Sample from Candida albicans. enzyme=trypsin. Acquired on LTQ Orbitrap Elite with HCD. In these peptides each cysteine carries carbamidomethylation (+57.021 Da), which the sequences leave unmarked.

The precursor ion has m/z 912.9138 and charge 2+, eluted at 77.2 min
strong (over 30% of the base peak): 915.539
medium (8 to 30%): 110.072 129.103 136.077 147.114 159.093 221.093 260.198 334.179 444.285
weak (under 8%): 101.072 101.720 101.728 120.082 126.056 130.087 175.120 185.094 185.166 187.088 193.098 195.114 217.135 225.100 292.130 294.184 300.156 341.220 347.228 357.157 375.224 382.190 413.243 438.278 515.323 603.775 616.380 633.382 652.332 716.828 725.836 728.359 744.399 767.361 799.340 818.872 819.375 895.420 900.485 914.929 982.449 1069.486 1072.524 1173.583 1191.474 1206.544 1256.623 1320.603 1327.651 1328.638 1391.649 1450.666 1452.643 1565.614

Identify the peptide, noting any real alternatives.
STWPFHSSQDYNDLK, very strong, 99%

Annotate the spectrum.
147.114 → y(1)
260.198 → y(2)
375.224 → y(3)
652.332 → y(5)
767.361 → y(6)
895.420 → y(7)
982.449 → y(8)
1069.486 → y(9)
1206.544 → y(10)
603.775 → y(10)^2+
1450.666 → y(12)
725.836 → y(12)^2+
818.872 → y(13)^2+
129.103 → y(1)-H2O
130.087 → y(1)-NH3
716.828 → y(12)-H2O^2+
357.157 → b(3)-H2O
382.190 → internal PFH
101.072 → Q immonium
110.072 → H immonium
120.082 → F immonium
136.077 → Y immonium
159.093 → W immonium
819.375 → y(13)^2+ M+1